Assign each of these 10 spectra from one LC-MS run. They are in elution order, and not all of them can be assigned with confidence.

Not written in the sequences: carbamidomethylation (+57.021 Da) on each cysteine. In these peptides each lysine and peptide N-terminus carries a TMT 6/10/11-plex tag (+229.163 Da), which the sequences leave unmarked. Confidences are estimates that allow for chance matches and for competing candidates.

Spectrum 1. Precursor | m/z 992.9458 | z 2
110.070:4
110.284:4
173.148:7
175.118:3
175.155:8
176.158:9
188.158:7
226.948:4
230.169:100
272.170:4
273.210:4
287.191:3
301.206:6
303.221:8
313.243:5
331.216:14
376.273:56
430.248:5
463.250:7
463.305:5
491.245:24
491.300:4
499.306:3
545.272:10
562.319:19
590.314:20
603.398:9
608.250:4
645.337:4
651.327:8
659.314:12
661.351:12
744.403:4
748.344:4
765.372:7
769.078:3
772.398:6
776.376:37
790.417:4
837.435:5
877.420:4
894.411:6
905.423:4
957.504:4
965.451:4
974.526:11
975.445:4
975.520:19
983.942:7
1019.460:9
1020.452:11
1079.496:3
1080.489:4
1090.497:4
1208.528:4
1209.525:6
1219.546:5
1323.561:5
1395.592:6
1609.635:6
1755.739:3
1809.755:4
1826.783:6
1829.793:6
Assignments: y1 +K = 376.273, y2 +D = 491.300, y3 +C = 651.327, y4 +N = 765.372, y5 +E = 894.411, y6 +A = 965.451, y7 +N = 1079.496, y8 +E = 1208.528, y9 +D = 1323.561, b1 +T = 331.216, b2 +C = 491.245, b3 +V = 590.314, b4 +A = 661.351, b5 +D = 776.376, b6 +E = 905.423, b7 +N = 1019.460, b8 +A = 1090.497, b9 +E = 1219.546, y4-NH3 = 748.344, a1 = 303.221, a2 = 463.250, a3 = 562.319, a6 = 877.420, precursor-NH3 2+ = 983.942, tag ion = 230.169, y8 isotope = 1209.525
Suggested sequence: TCVADENAENCDK at M+1
Assignment confidence: 65%
Close rivals: TCVADEN[+0.9840]AENCDK (confidence 25%)

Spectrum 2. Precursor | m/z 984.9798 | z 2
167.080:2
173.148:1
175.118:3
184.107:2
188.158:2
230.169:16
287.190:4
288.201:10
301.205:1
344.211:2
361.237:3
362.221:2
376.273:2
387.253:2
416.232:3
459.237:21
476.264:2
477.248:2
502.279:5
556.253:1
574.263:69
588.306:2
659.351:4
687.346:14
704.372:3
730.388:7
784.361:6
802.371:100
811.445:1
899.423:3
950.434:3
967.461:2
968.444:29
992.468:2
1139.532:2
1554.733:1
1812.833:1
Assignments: y1 +R = 175.118, y2 +I = 288.201, y6 = 588.306, b1 +A = 301.205, b2 +D = 416.232, b8 = 992.468, b9 +F = 1139.532, tag ion = 230.169
Suggested sequence: ADTGTTSEFIEAGGDIR
Assignment confidence: 90%
Mods: only the fixed ones | Precursor mass error: -9.6 ppm | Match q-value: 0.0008 | Peptide ends: one end was not made by the enzyme

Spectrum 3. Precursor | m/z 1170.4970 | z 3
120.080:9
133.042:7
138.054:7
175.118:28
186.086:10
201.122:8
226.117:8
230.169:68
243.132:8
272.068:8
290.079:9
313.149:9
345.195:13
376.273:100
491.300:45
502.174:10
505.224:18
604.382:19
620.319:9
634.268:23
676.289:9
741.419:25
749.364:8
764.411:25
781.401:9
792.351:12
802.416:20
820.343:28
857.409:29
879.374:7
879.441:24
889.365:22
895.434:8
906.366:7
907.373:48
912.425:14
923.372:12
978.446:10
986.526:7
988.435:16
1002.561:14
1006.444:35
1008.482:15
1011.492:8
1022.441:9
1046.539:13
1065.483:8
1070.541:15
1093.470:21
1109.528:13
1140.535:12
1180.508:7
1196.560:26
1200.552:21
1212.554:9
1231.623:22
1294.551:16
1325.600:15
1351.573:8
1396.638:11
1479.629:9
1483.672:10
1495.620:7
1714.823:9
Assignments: none made
Suggested sequence: none found

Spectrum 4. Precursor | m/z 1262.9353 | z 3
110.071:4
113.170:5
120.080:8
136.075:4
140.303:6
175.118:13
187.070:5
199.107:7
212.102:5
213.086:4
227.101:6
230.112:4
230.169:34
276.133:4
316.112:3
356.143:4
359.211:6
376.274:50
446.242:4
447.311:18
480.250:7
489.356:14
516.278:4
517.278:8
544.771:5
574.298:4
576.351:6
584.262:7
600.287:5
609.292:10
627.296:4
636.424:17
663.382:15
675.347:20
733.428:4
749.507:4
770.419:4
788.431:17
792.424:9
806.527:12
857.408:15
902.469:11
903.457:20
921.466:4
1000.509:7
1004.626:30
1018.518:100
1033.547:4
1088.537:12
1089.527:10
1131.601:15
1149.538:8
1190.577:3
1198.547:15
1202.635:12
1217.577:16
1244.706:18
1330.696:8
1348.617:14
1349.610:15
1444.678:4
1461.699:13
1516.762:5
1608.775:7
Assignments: y1 +K = 376.274, y2 +A = 447.311, y3 +E = 576.351, y4 +S = 663.382, y5 +E = 792.424, y6 +E = 921.466, y7 +P = 1018.518, y8 +L = 1131.601, y9 +A = 1202.635, y11 +GA = 1330.696, y13 +GE = 1516.762, b1 +E = 359.211, b2 +S = 446.242, b3 +A = 517.278, b4 +G = 574.298, b5 +T = 675.347, b6 +L = 788.431, b7 +N = 902.469, b9 +GE = 1088.537, b10 +E = 1217.577, b11 +M = 1348.617, b12 +L = 1461.699, b13 +F = 1608.775, y6-H2O = 903.457, y7-H2O = 1000.509, b6-H2O = 770.419, b12-NH3 = 1444.678, int GE = 187.070, int PE-CO = 199.107, int QT-H2O = 212.102, int PE = 227.101, int QT = 230.112, int FQ = 276.133, int GEE = 316.112, int PEE = 356.143, immonium F = 120.080, tag ion = 230.169, b11 isotope = 1349.610
Suggested sequence: ESAGTLNGEEMLFQTESSQGEGAALPEESEAK at M+2
Assignment confidence: 98%
Mods: only the fixed ones | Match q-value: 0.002

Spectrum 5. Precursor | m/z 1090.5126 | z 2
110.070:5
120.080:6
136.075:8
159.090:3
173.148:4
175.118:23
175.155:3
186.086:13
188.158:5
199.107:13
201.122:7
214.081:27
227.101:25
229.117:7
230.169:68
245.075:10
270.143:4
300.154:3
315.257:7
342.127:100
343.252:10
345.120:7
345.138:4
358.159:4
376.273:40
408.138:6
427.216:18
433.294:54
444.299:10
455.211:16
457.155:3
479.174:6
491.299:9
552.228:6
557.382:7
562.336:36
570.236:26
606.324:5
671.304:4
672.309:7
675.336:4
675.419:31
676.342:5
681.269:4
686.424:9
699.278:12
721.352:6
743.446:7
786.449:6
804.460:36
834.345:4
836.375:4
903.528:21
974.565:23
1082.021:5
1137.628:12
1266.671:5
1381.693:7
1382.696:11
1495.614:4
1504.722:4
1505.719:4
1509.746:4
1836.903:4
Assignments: y1 +K = 376.273, y2 +D = 491.299, y3 +D = 606.324, y4 +D = 721.352, y5 +D = 836.375, b1 +L = 343.252, b2 +T = 444.299, b3 +L = 557.382, b4 +E = 686.424, b5 +G = 743.446, a1 = 315.257, tag ion = 230.169
Suggested sequence: LTLEGLEEDDDDDDK
Assignment confidence: 90%
Mods: only the fixed ones | Precursor mass error: -14.5 ppm | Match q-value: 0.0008

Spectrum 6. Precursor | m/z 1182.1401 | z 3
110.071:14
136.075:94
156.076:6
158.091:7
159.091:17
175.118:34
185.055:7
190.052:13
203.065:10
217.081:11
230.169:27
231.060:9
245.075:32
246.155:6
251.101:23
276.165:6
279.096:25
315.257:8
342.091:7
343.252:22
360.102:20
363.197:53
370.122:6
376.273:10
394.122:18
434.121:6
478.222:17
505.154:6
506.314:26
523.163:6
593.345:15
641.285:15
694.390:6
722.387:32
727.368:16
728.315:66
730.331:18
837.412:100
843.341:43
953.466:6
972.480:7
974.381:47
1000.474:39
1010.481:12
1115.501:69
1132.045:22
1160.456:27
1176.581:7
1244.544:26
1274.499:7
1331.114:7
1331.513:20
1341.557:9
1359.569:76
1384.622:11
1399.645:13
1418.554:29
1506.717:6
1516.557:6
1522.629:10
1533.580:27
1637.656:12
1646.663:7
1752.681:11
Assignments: y1 +R = 175.118, y2 +T = 276.165, y3 +S = 363.197, y4 +D = 478.222, y5 +Y = 641.285, y6 +S = 728.315, y7 +D = 843.341, y8 +M = 974.381, b1 +L = 343.252, b2 +Y = 506.314, b3 +S = 593.345, b4 +E = 722.387, b5 +D = 837.412, b6 +Y = 1000.474, b7 +D = 1115.501, b8 +E = 1244.544, b9 +D = 1359.569, b10 +Y = 1522.629, b11 +D = 1637.656, b12 +D = 1752.681, y1-NH3 = 158.091, b9-H2O = 1341.557, a1 = 315.257, a4 = 694.390, a6 = 972.480, int DS-H2O = 185.055, int DS = 203.065, int SE = 217.081, int DD = 231.060, int ED = 245.075, int YS = 251.101, int DY = 279.096, int DED-H2O = 342.091, int DED = 360.102, int DYD = 394.122, int EDYD = 523.163, immonium Y = 136.075, immonium W = 159.091, tag ion = 230.169
Suggested sequence: LYSEDYDEDYDDELDSGNW[+15.9949]MDSYDSTR at M+1
Assignment confidence: 80%
Close rivals: LYSEDYDEDYDDELDSGNWM[+15.9949]DSYDSTR at M+1 (confidence 5%)

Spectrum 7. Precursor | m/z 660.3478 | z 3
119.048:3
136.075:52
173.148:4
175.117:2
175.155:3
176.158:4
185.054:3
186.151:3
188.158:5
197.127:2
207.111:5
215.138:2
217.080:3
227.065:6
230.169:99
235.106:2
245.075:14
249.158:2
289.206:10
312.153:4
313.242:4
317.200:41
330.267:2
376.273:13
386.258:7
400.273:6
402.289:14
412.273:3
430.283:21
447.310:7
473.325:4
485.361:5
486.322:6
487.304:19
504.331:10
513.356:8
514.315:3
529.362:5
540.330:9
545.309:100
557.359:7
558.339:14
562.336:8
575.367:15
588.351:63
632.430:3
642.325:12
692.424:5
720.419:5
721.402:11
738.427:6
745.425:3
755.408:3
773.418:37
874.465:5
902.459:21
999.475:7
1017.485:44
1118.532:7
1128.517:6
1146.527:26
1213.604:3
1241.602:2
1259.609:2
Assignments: none made
Suggested sequence: unassigned

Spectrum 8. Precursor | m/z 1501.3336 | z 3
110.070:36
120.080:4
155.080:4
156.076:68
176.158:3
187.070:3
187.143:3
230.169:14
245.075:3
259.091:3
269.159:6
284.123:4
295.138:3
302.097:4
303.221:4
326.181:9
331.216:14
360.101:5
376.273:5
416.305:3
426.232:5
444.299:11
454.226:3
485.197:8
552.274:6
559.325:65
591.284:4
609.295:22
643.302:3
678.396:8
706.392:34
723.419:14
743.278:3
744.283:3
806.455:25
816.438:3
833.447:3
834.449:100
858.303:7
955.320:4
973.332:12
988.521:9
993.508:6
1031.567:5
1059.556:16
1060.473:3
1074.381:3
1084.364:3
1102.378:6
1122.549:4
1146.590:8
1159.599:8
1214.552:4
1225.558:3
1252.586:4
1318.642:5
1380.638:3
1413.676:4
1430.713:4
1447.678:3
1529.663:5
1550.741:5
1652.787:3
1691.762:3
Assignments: y1 +H = 156.076, y2 +L = 269.159, y3 +G = 326.181, y5 +PE = 552.274, y6 +G = 609.295, y9 +RLD = 993.508, y10 +E = 1122.549, y12 +EE = 1380.638, y14 +GL = 1550.741, b1 +T = 331.216, b2 +I = 444.299, b3 +D = 559.325, b4 +F = 706.392, b5 +Q = 834.449, b7 +PG = 988.521, b8 +A = 1059.556, b9 +S = 1146.590, b11 +GD = 1318.642, b12 +E = 1447.678, b14 +ED = 1691.762, y6-H2O = 591.284, y20-H2O 2+ = 1060.473, b5-H2O = 816.438, a1 = 303.221, a2 = 416.305, a4 = 678.396, a5 = 806.455, a8 = 1031.567, int PG = 155.080, int GE = 187.070, int DE = 245.075, int EE = 259.091, int GPE = 284.123, int GDE = 302.097, int EDD = 360.101, int PGASGD = 485.197, immonium H = 110.070, immonium F = 120.080, tag ion = 230.169
Suggested sequence: TIDFQPGASGDEEDDEVTLDGEEGNTGLEEERLDGPEGLH at M+1
Assignment confidence: 98%
Mods: only the fixed ones | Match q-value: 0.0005

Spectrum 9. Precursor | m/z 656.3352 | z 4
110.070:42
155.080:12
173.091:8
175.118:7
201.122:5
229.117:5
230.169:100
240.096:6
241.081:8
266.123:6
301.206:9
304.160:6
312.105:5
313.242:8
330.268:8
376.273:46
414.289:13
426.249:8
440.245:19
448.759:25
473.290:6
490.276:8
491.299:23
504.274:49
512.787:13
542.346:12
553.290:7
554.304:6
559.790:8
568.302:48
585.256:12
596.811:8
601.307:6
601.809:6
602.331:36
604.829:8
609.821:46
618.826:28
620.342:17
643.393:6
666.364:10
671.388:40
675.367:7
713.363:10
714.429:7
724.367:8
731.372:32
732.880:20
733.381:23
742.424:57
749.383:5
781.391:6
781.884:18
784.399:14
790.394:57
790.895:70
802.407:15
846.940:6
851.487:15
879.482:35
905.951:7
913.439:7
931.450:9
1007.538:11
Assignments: none made
Suggested sequence: no peptide assigned

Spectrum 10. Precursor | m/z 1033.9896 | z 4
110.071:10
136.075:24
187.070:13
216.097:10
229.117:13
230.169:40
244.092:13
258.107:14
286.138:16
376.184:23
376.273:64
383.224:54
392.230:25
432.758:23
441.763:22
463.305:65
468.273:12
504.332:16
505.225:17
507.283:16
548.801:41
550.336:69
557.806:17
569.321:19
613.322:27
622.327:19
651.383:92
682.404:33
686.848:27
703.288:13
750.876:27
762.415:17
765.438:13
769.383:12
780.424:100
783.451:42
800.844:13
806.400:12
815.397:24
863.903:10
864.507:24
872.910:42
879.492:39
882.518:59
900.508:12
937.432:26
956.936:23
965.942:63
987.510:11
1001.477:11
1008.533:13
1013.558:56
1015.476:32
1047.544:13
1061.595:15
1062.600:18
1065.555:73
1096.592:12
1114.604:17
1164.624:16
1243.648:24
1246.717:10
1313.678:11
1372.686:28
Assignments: y1 +K = 376.273, y2 +S = 463.305, y3 +S = 550.336, y4 +T = 651.383, y5 +E = 780.424, y6 +V = 879.492, y7 +E = 1008.533, y8 +G = 1065.555, y9 +V = 1164.624, b2 +TH = 468.273, b3 +T = 569.321, b4 +L = 682.404, b5 +T = 783.451, b5 2+ = 392.230, b6 +V = 882.518, b6 2+ = 441.763, b7 +M = 1013.558, b7 2+ = 507.283, b8 +T = 1114.604, b8 2+ = 557.806, b9 +E = 1243.648, b9 2+ = 622.327, b10 +E = 1372.686, b10 2+ = 686.848, b11 2+ +Q = 750.876, b12 2+ +E = 815.397, b13 2+ +D = 872.910, b14 2+ +E = 937.432, b15 2+ +G = 965.942, b16 2+ +V = 1015.476, y5-H2O = 762.415, y8-H2O = 1047.544, b5-H2O = 765.438, b5-H2O 2+ = 383.224, b6-H2O = 864.507, b6-H2O 2+ = 432.758, b8-H2O = 1096.592, b8-H2O 2+ = 548.801, b9-H2O 2+ = 613.322, b13-H2O 2+ = 863.903, b15-H2O 2+ = 956.936, int EG = 187.070, int TN = 216.097, int EV = 229.117, int NE = 244.092, int EQ = 258.107, int EGV = 286.138, immonium H = 110.071, immonium Y = 136.075, tag ion = 230.169
Suggested sequence: THTLTVMTEEQEDEGVYTCVATNEVGEVETSSK at M+1
Assignment confidence: 98%
Mods: only the fixed ones | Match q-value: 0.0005

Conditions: They suggest casein labelled with tandem mass tags (TMT) and measured in four runs, possibly as a method or standard test. Proteins were proteolysed with trypsin. Fragmentation mode: HCD.